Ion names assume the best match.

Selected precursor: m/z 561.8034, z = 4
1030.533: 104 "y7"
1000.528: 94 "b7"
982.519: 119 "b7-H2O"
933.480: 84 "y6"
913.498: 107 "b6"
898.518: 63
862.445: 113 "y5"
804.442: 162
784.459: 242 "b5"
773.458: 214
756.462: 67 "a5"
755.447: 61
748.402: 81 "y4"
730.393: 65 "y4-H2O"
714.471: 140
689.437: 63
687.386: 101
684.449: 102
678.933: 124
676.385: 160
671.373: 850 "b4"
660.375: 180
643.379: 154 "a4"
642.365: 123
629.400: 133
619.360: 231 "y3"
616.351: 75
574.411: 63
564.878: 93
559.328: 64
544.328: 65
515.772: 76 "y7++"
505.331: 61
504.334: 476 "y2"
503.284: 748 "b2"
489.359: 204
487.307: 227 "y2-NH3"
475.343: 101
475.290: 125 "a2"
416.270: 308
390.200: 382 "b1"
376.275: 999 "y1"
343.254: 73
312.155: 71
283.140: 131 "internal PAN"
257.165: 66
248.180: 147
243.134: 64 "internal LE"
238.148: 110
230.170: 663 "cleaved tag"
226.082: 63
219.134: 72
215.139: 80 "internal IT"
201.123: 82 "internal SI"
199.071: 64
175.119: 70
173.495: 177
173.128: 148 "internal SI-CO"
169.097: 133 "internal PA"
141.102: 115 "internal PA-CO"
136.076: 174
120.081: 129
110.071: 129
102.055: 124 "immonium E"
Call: [+229.1629]-C[+57.0215]IPALESITPANEDQK[+229.1629] (prob. 99%)
Formula: C91[13C]8H164N22[15N]2O32S | Precursor mass error: -1.3 ppm | Matched intensity: 63% | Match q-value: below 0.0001 | Order not shown by the fragments: P3-A4, I8-T9

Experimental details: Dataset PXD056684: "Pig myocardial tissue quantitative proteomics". The origin of the sample is Sus scrofa domesticus. Recorded for this sample: strain: Large White; material: myocardial tissue. Protease used: trypsin. Fragmentation by HCD; spectra measured on Orbitrap Fusion.